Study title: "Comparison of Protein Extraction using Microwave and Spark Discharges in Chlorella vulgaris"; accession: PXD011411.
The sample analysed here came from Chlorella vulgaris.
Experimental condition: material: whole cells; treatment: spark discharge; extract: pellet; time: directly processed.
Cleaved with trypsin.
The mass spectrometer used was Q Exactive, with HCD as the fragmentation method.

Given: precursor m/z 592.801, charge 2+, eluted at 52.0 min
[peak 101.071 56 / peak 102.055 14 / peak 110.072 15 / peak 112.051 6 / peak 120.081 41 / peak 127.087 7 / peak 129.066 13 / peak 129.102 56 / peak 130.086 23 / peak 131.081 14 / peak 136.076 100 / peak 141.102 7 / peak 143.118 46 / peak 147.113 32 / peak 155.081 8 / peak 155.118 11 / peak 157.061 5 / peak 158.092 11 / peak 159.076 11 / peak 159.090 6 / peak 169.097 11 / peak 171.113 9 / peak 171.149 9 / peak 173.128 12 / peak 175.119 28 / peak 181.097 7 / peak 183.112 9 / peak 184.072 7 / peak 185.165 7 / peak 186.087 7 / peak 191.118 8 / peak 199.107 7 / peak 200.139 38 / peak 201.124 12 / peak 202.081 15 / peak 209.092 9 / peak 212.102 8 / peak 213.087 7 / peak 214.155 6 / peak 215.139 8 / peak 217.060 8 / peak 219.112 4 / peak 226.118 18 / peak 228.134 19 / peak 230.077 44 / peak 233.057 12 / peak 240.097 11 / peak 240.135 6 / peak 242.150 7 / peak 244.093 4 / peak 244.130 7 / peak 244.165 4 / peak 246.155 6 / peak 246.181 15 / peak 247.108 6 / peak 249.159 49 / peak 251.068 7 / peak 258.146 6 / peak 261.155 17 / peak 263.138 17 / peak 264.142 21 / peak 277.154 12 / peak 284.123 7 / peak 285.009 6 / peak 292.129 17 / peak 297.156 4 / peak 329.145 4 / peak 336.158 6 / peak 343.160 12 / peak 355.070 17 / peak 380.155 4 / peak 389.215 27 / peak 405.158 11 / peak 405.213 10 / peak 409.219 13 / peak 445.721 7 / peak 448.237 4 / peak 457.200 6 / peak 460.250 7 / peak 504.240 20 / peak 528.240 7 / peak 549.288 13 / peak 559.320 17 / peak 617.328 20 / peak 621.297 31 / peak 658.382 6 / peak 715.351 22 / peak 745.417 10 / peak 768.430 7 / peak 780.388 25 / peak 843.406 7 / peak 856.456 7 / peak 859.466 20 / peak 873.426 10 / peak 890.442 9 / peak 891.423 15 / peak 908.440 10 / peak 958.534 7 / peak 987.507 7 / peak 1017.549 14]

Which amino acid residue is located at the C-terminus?
Residue: lysine (K).

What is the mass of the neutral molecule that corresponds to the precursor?
Subtract 1.00728 from the m/z and multiply the result by 2: 1183.587 Da.

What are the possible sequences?
LYQYIDGANK
Confidence: secure, 99%

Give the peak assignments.
| m/z | ion |
|---|---|
| 147.113 | y(1) |
| 261.155 | y(2) |
| 389.215 | y(4) |
| 504.240 | y(5) |
| 617.328 | y(6) |
| 780.388 | y(7) |
| 908.440 | y(8) |
| 277.154 | b(2) |
| 405.213 | b(3) |
| 129.102 | y(1)-H2O |
| 130.086 | y(1)-NH3 |
| 244.130 | y(2)-NH3 |
| 890.442 | y(8)-H2O |
| 891.423 | y(8)-NH3 |
| 445.721 | y(8)-H2O 2+ |
| 249.159 | a(2) |
| 244.093 | internal DGA |
| 101.071 | imm. Q |
| 136.076 | imm. Y |

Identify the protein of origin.
SOUL heme-binding protein (D9Q98_007456, A0A9D4TL97), residues 101 to 110.

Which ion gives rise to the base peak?
The ion observed at m/z 136.076 is imm. Y. It represents the immonium ion of tyrosine.